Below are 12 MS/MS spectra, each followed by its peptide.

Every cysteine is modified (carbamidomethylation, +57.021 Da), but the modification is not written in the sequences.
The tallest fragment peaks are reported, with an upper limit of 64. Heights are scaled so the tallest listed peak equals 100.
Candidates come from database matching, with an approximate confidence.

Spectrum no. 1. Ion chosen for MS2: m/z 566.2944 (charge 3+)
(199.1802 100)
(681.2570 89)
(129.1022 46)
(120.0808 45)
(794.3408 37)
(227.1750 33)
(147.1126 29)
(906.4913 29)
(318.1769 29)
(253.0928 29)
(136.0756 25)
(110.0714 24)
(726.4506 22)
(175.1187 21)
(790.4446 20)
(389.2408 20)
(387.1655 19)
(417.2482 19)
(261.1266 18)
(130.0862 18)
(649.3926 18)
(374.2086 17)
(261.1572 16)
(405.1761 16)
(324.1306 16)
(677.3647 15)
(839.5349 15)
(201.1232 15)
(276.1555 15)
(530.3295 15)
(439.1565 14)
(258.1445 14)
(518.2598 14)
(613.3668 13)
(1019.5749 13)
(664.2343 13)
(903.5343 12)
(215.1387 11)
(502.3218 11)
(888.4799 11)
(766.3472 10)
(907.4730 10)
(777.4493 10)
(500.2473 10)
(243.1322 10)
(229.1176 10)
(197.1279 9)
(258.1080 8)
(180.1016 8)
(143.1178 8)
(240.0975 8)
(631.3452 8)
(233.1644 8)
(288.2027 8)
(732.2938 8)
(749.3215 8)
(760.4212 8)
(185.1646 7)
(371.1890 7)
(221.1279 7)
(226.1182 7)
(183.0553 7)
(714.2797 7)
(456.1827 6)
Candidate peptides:
1) DHADQNILIM(+15.99)LVGNK 99%
Precursor error: -0.0 ppm
Interpreted peaks: {"b6": 681.2570, "y1-H2O": 129.1022, "b7": 794.3408, "y1": 147.1126, "y3": 318.1769, "b2": 253.0928, "imm H": 110.0714, "y7-CH4SO": 726.4506, "y7": 790.4446, "y4": 417.2482, "y1-NH3": 130.0862, "internal LIM(+15.99)": 374.2086, "y2": 261.1572, "b3": 324.1306, "y6": 677.3647, "y8-CH4SO": 839.5349, "y5": 530.3295, "b4": 439.1565, "y6-CH4SO": 613.3668, "b6-NH3": 664.2343, "y8": 903.5343, "a7": 766.3472}

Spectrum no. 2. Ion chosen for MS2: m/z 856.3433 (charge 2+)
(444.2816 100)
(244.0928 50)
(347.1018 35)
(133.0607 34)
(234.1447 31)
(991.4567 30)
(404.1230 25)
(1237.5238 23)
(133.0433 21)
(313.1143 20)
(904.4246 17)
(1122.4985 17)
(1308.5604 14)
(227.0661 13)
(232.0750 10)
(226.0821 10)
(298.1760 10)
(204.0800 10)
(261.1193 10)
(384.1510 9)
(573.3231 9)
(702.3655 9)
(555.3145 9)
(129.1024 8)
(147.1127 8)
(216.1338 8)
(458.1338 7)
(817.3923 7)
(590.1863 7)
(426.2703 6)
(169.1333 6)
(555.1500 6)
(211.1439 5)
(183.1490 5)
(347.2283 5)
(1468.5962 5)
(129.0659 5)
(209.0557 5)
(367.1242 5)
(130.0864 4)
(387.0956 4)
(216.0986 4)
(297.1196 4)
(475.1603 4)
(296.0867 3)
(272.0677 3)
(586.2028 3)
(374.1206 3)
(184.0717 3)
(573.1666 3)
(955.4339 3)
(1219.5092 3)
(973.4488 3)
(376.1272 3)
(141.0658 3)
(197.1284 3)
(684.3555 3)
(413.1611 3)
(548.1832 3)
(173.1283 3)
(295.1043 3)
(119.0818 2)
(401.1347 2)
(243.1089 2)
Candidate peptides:
1) DQCADMSSDEEPLSK 99%
Precursor error: +0.4 ppm
Interpreted peaks: {"y4": 444.2816, "b2": 244.0928, "internal CAD": 347.1018, "y2": 234.1447, "y9": 991.4567, "b3": 404.1230, "y11": 1237.5238, "imm C(cam)": 133.0433, "y8": 904.4246, "y10": 1122.4985, "y12": 1308.5604, "b2-NH3": 227.0661, "internal CA": 232.0750, "b2-H2O": 226.0821, "internal PLS": 298.1760, "internal CA-CO": 204.0800, "y5": 573.3231, "y6": 702.3655, "y5-H2O": 555.3145, "y1-H2O": 129.1024, "y1": 147.1127, "y2-H2O": 216.1338, "b4-NH3": 458.1338, "y7": 817.3923, "b5": 590.1863, "y4-H2O": 426.2703, "internal PL": 211.1439, "internal PL-CO": 183.1490, "y3": 347.2283, "y13": 1468.5962, "y1-NH3": 130.0864, "b3-NH3": 387.0956, "a2": 216.0986, "b4": 475.1603, "internal DEE": 374.1206, "y11-H2O": 1219.5092, "y9-H2O": 973.4488, "a3": 376.1272, "y6-H2O": 684.3555}

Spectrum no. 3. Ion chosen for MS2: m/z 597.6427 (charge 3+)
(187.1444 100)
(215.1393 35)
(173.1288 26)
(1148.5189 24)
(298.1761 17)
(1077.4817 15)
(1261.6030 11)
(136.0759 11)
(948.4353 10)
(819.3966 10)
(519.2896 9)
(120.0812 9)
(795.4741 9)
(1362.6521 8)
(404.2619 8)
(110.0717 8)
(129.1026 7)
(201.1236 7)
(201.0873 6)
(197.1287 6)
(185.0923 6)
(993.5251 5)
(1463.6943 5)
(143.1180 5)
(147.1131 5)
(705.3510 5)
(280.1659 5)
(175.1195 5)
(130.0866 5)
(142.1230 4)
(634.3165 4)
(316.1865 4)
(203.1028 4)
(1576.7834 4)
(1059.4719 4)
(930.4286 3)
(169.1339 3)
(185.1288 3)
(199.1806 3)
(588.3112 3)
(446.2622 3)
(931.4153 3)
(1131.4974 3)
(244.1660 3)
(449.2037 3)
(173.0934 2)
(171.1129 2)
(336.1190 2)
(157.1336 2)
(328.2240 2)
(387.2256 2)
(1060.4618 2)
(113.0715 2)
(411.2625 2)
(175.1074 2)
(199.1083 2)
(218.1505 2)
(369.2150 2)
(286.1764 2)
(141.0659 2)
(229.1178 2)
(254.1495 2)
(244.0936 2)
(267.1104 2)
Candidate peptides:
1) TLLTTLAEENADDRTK 99%
Precursor error: +0.3 ppm
Interpreted peaks: {"a2": 187.1444, "b2": 215.1393, "y10": 1148.5189, "internal LTT-H2O": 298.1761, "y9": 1077.4817, "y11": 1261.6030, "y8": 948.4353, "y7": 819.3966, "y4": 519.2896, "y12": 1362.6521, "y3": 404.2619, "y1-H2O": 129.1026, "internal AE": 201.0873, "b2-H2O": 197.1287, "internal TT-H2O": 185.0923, "y13": 1463.6943, "y1": 147.1131, "y6": 705.3510, "y1-NH3": 130.0866, "y5": 634.3165, "internal LTT": 316.1865, "internal TT": 203.1028, "y14": 1576.7834, "y9-H2O": 1059.4719, "y8-H2O": 930.4286, "internal LA": 185.1288, "y8-NH3": 931.4153, "y10-NH3": 1131.4974, "internal AE-CO": 173.0934, "internal LA-CO": 157.1336, "b3": 328.2240, "internal TTLA": 387.2256, "y9-NH3": 1060.4618, "b4-H2O": 411.2625, "internal TT-CO": 175.1074, "internal TLA": 286.1764, "internal EN": 244.0936}

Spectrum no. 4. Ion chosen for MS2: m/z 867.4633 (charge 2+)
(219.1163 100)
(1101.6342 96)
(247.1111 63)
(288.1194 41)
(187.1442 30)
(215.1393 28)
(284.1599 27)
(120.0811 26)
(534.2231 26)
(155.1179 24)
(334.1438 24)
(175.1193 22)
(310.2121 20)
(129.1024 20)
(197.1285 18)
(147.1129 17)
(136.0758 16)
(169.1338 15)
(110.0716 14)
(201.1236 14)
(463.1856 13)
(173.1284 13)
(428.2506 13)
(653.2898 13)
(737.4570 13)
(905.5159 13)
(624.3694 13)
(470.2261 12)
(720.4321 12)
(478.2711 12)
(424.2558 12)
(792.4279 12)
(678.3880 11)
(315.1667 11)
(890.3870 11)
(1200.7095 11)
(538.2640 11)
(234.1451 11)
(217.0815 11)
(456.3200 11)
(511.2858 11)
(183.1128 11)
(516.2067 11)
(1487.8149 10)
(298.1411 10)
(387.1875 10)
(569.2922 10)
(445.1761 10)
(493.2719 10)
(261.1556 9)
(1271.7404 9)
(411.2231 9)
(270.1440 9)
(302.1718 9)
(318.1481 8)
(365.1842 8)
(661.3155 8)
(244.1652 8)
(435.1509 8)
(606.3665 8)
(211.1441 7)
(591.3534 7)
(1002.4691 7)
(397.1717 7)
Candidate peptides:
1) M(+15.99)VSEAVPVINSLLMSK 99%
Precursor error: +1.0 ppm
Interpreted peaks: {"a2": 219.1163, "y10": 1101.6342, "b2": 247.1111, "internal SEA": 288.1194, "b5": 534.2231, "b3": 334.1438, "internal PVI": 310.2121, "y1-H2O": 129.1024, "internal VP": 197.1285, "y1": 147.1129, "internal VP-CO": 169.1338, "internal SL": 201.1236, "b4": 463.1856, "internal SL-CO": 173.1284, "internal INSL": 428.2506, "y8": 905.5159, "internal PVINSL": 624.3694, "b5-CH4SO": 470.2261, "y4": 478.2711, "internal PVIN": 424.2558, "y7": 792.4279, "y6": 678.3880, "internal INS": 315.1667, "y11": 1200.7095, "y2": 234.1451, "internal SE": 217.0815, "internal PVINS": 511.2858, "b2-CH4SO": 183.1128, "y14": 1487.8149, "internal VSEA": 387.1875, "b6-CH4SO": 569.2922, "b4-H2O": 445.1761, "y12": 1271.7404, "b3-CH4SO": 270.1440, "y3": 365.1842, "y5": 591.3534}

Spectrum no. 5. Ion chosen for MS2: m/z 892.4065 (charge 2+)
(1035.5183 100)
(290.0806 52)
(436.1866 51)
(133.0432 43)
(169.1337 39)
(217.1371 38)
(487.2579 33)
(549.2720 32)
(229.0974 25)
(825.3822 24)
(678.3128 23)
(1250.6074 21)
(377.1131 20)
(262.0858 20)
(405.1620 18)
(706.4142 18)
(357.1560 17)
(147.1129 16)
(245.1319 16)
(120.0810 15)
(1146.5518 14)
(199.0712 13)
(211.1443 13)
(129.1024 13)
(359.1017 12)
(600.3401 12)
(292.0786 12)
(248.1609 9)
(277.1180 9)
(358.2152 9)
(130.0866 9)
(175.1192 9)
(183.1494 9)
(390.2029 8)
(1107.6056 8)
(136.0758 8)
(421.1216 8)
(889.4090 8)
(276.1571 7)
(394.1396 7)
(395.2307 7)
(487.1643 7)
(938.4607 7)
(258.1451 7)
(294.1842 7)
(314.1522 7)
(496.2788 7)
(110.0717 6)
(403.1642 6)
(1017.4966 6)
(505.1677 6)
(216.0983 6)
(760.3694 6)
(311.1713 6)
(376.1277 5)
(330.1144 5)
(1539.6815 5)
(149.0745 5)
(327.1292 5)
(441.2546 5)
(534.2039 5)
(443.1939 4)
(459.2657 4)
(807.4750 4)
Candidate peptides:
1) LMCESQPLFEICEK 99%
Precursor error: -0.3 ppm
Interpreted peaks: {"y8": 1035.5183, "internal CE": 290.0806, "y3": 436.1866, "imm C(cam)": 133.0432, "a2": 217.1371, "internal PLFE": 487.2579, "y4": 549.2720, "y6": 825.3822, "y5": 678.3128, "y10": 1250.6074, "internal CES": 377.1131, "internal CE-CO": 262.0858, "b3": 405.1620, "y1": 147.1129, "b2": 245.1319, "imm F": 120.0810, "y9-NH3": 1146.5518, "internal PL": 211.1443, "y1-H2O": 129.1024, "internal CES-H2O": 359.1017, "internal PLFEI": 600.3401, "internal MC": 292.0786, "internal FE": 277.1180, "internal PLF": 358.2152, "y1-NH3": 130.0866, "internal PL-CO": 183.1494, "internal LFE": 390.2029, "internal MCE": 421.1216, "y2": 276.1571, "y7": 938.4607, "y2-H2O": 258.1451, "internal EIC": 403.1642, "internal CESQ": 505.1677, "internal SQ": 216.0983, "internal PLFEIC": 760.3694, "y12": 1539.6815, "b4": 534.2039}

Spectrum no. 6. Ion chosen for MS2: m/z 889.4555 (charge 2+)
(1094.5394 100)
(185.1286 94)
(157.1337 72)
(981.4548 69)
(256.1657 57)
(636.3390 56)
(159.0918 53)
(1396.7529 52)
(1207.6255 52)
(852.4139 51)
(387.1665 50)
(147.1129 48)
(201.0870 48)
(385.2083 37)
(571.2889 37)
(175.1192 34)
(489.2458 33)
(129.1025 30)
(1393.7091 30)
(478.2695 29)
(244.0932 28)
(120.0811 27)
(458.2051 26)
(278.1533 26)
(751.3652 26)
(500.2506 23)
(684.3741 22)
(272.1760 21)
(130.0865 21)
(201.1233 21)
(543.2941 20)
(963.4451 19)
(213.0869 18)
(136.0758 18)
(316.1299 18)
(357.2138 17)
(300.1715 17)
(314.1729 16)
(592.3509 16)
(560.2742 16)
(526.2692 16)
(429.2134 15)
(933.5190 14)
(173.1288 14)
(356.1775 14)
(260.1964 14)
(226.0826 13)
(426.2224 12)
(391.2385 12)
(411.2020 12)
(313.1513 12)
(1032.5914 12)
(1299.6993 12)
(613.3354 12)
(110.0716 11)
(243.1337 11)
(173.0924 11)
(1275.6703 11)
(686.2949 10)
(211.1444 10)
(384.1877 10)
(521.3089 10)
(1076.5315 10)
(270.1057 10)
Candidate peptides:
1) AIAEWLLETDGTSLMK 99%
Precursor error: -0.2 ppm
Interpreted peaks: {"y10": 1094.5394, "b2": 185.1286, "a2": 157.1337, "y9": 981.4548, "b3": 256.1657, "y6": 636.3390, "imm W": 159.0918, "y11": 1207.6255, "y8": 852.4139, "internal AEW": 387.1665, "y1": 147.1129, "internal AE": 201.0870, "b4": 385.2083, "b5": 571.2889, "y1-H2O": 129.1025, "y12": 1393.7091, "y4": 478.2695, "y2": 278.1533, "y7": 751.3652, "internal IAEW": 500.2506, "b6": 684.3741, "internal WL-CO": 272.1760, "y1-NH3": 130.0865, "internal SL": 201.1233, "a5": 543.2941, "y9-H2O": 963.4451, "internal EW": 316.1299, "a4": 357.2138, "internal WL": 300.1715, "internal IAE": 314.1729, "internal EWL": 429.2134, "internal SL-CO": 173.1288, "y3": 391.2385, "internal EWL-H2O": 411.2020, "internal LE": 243.1337, "internal AE-CO": 173.0924, "y10-H2O": 1076.5315}

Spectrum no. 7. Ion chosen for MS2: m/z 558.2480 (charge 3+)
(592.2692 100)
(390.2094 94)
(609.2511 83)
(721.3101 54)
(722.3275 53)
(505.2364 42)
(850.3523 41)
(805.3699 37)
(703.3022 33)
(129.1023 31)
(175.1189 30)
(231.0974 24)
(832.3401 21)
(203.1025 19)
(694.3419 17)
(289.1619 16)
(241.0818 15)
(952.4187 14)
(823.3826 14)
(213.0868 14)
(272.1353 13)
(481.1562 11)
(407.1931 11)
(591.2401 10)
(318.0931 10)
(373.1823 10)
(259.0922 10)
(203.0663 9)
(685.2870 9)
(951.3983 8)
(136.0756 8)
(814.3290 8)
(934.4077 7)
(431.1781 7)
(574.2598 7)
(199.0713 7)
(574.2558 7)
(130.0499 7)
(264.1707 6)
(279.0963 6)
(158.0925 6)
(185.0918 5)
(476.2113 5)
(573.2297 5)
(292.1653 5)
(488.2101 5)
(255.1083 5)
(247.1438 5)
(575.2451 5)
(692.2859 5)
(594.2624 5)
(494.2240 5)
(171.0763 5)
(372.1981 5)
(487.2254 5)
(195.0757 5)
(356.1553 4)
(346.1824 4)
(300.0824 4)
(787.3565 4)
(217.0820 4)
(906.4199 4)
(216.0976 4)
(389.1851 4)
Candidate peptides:
1) KYDSDITEESDTNR 99%
Precursor error: -0.1 ppm
Interpreted peaks: {"y5": 592.2692, "y3": 390.2094, "b5": 609.2511, "y6": 721.3101, "y4": 505.2364, "y7": 850.3523, "b7-H2O": 805.3699, "y6-H2O": 703.3022, "y1": 175.1189, "internal TE": 231.0974, "y7-H2O": 832.3401, "internal TE-CO": 203.1025, "y2": 289.1619, "internal EE-H2O": 241.0818, "b8": 952.4187, "b7": 823.3826, "internal TE-H2O": 213.0868, "y2-NH3": 272.1353, "internal YDSD": 481.1562, "b3": 407.1931, "b5-H2O": 591.2401, "internal DSD": 318.0931, "y3-NH3": 373.1823, "internal EE": 259.0922, "internal DS": 203.0663, "y8": 951.3983, "imm Y": 136.0756, "b8-H2O": 934.4077, "internal DSDI": 431.1781, "y5-H2O": 574.2598, "internal ES-H2O": 199.0713, "a2": 264.1707, "internal YD": 279.0963, "y1-NH3": 158.0925, "b2": 292.1653, "y4-NH3": 488.2101, "y5-NH3": 575.2451, "b4": 494.2240, "y3-H2O": 372.1981, "y4-H2O": 487.2254, "internal DSD-H2O": 300.0824, "internal ES": 217.0820, "internal TN": 216.0976, "b3-H2O": 389.1851}

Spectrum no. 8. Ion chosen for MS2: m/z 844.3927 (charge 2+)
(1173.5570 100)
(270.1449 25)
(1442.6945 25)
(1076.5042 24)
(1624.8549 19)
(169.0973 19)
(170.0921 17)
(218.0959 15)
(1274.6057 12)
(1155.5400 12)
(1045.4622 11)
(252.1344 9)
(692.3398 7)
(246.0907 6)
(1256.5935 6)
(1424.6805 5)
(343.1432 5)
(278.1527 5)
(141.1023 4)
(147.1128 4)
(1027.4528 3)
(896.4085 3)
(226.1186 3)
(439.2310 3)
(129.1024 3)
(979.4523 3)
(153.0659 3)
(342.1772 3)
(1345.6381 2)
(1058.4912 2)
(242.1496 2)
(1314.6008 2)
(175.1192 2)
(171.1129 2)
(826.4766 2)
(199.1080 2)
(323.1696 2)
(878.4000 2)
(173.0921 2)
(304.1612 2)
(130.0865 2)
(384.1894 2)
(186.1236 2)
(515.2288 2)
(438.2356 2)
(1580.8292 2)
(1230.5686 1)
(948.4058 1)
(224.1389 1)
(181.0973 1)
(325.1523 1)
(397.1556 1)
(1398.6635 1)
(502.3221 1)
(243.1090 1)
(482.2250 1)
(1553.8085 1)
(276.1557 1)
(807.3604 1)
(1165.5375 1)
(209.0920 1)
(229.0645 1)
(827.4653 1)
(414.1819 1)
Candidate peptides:
1) NMPATPPTADREEMK 99%
Precursor error: +0.2 ppm
Interpreted peaks: {"y10": 1173.5570, "internal PAT": 270.1449, "y13": 1442.6945, "y9": 1076.5042, "internal PA": 169.0973, "a2": 218.0959, "y11": 1274.6057, "y10-H2O": 1155.5400, "internal PAT-H2O": 252.1344, "y5": 692.3398, "b2": 246.0907, "y11-H2O": 1256.5935, "y13-H2O": 1424.6805, "b3": 343.1432, "y2": 278.1527, "internal PA-CO": 141.1023, "y1": 147.1128, "y1-H2O": 129.1024, "y8": 979.4523, "y12": 1345.6381, "y9-H2O": 1058.4912, "internal TP-CO": 171.1129, "internal TP": 199.1080, "y7": 878.4000, "internal AT": 173.0921, "y1-NH3": 130.0865, "b5": 515.2288, "internal TP-H2O": 181.0973, "b4-NH3": 397.1556, "internal PPTAD": 482.2250, "y6": 807.3604, "b2-NH3": 229.0645, "b4": 414.1819}

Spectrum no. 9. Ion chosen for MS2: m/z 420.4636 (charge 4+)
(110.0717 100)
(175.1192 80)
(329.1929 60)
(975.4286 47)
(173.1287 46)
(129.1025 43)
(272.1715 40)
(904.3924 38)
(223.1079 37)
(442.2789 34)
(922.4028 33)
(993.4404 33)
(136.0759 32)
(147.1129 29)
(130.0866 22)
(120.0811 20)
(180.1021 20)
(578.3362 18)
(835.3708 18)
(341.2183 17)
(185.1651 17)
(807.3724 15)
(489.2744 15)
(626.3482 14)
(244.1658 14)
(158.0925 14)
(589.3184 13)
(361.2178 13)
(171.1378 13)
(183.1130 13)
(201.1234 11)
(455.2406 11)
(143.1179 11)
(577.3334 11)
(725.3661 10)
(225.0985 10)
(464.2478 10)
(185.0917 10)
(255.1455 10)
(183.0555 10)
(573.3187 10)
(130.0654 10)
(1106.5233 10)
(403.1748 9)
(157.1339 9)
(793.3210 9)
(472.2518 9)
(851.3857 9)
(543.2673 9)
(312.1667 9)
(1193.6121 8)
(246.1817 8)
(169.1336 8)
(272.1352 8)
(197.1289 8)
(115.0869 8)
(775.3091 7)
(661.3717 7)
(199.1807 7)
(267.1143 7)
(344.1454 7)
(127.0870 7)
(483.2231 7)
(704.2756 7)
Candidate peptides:
1) TVSHGESHSALMLGPR 99%
Precursor error: -0.2 ppm
Interpreted peaks: {"imm H": 110.0717, "y1": 175.1192, "y3": 329.1929, "b10-H2O": 975.4286, "a2": 173.1287, "y2": 272.1715, "b9-H2O": 904.3924, "y4": 442.2789, "b9": 922.4028, "b10": 993.4404, "b8": 835.3708, "a8": 807.3724, "y1-NH3": 158.0925, "b2-H2O": 183.1130, "b2": 201.1234, "internal SH": 225.0985, "y2-NH3": 255.1455, "y5": 573.3187, "b11": 1106.5233, "y3-NH3": 312.1667}

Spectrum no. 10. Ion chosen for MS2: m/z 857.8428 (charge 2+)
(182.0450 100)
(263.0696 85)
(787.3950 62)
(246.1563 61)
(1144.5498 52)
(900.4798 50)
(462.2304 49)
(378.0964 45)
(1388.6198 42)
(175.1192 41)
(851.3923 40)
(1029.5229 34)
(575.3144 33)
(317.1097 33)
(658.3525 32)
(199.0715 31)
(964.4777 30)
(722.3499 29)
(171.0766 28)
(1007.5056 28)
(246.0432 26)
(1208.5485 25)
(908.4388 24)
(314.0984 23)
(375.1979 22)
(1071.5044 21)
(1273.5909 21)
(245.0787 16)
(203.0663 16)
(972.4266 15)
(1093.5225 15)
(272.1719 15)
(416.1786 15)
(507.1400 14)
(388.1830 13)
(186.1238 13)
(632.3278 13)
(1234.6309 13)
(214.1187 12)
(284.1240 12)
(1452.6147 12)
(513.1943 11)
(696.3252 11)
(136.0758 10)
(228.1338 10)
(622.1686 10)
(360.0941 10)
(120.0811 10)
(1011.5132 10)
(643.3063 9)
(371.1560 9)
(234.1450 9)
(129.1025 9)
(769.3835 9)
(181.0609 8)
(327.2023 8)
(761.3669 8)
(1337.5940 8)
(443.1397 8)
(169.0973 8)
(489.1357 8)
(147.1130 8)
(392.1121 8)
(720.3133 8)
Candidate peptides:
1) DM(+15.99)DEDELEM(+15.99)LSEAR 99%
Precursor error: +0.1 ppm
Interpreted peaks: {"b2": 263.0696, "y7-CH4SO": 787.3950, "y2": 246.1563, "y10-CH4SO": 1144.5498, "y8-CH4SO": 900.4798, "y4": 462.2304, "b3": 378.0964, "y12-CH4SO": 1388.6198, "y1": 175.1192, "y7": 851.3923, "y9-CH4SO": 1029.5229, "y5": 575.3144, "y6-CH4SO": 658.3525, "b2-CH4SO": 199.0715, "y8": 964.4777, "y6": 722.3499, "y10": 1208.5485, "b3-CH4SO": 314.0984, "y3": 375.1979, "y11-CH4SO": 1273.5909, "y9": 1093.5225, "b4": 507.1400, "y12": 1452.6147, "b5": 622.1686, "y11": 1337.5940, "b4-CH4SO": 443.1397, "internal M(+15.99)DE": 392.1121}

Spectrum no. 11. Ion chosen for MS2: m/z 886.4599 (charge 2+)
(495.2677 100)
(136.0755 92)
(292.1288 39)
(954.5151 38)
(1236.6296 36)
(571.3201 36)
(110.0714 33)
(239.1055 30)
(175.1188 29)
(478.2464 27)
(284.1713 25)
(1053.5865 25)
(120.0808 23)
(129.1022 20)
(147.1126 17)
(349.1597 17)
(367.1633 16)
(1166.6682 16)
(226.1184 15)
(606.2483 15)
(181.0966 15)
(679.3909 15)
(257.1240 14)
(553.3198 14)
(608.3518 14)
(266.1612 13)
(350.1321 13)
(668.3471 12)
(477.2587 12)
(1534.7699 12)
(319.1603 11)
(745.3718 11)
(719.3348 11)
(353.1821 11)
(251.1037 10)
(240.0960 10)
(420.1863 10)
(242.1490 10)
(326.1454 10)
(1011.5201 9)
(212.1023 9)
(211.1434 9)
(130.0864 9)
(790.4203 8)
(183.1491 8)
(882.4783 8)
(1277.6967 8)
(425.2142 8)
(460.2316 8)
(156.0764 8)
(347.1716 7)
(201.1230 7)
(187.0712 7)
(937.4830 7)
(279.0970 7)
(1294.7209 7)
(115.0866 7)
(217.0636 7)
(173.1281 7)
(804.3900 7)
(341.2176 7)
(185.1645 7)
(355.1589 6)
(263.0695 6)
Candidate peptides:
1) ADYQQLVFQALPNHK 99%
Precursor error: -0.0 ppm
Interpreted peaks: {"y4": 495.2677, "imm Y": 136.0755, "internal YQ": 292.1288, "y8": 954.5151, "imm H": 110.0714, "y2": 284.1713, "y9": 1053.5865, "imm F": 120.0808, "y1-H2O": 129.1022, "y1": 147.1126, "internal PNH": 349.1597, "y10": 1166.6682, "b5": 606.2483, "y6": 679.3909, "internal QQ": 257.1240, "y5": 608.3518, "y2-H2O": 266.1612, "b3": 350.1321, "y4-H2O": 477.2587, "b6": 719.3348, "internal DY-CO": 251.1037, "internal YQQ": 420.1863, "internal QL": 242.1490, "internal PN": 212.1023, "internal LP": 211.1434, "y1-NH3": 130.0864, "y7-NH3": 790.4203, "internal LP-CO": 183.1491, "y11-NH3": 1277.6967, "internal FQA": 347.1716, "b2": 187.0712, "y8-NH3": 937.4830, "internal DY": 279.0970, "y11": 1294.7209, "internal QLV": 341.2176}

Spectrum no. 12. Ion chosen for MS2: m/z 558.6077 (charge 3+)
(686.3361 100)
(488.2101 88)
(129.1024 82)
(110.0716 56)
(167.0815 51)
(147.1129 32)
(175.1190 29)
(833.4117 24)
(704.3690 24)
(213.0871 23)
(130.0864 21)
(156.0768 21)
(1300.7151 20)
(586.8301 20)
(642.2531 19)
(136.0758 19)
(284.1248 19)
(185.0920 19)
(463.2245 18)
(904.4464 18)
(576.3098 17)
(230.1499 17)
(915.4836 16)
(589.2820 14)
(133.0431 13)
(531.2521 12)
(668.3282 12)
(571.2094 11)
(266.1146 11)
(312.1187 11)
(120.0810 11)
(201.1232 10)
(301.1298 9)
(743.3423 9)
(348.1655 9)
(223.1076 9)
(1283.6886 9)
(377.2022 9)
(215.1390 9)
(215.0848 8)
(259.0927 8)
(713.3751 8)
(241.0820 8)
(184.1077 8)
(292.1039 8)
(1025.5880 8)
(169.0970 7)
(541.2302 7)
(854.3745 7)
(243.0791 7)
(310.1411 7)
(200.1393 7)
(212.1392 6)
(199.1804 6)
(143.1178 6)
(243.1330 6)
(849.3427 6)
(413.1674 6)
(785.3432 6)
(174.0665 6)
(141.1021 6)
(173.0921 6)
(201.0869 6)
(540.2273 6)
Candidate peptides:
1) QMEEAAVTKPPDTEK 90%
Precursor error: +2.1 ppm
Interpreted peaks: {"y6": 686.3361, "y1-H2O": 129.1024, "y1": 147.1129, "y1-NH3": 130.0864, "b6-H2O": 642.2531, "y8": 915.4836, "y5": 589.2820, "y6-H2O": 668.3282, "y3": 377.2022, "b2-NH3": 243.0791, "internal PPD": 310.1411, "internal PPDTE": 540.2273}

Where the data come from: Species in the dataset: Spodoptera frugiperda and Trichoplusia ni. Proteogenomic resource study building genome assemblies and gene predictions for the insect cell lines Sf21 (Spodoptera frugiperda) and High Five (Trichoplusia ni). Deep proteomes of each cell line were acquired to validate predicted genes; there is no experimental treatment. Proteolytic enzyme: trypsin. Fragments with a clear isotope pattern were recalculated as singly charged ions.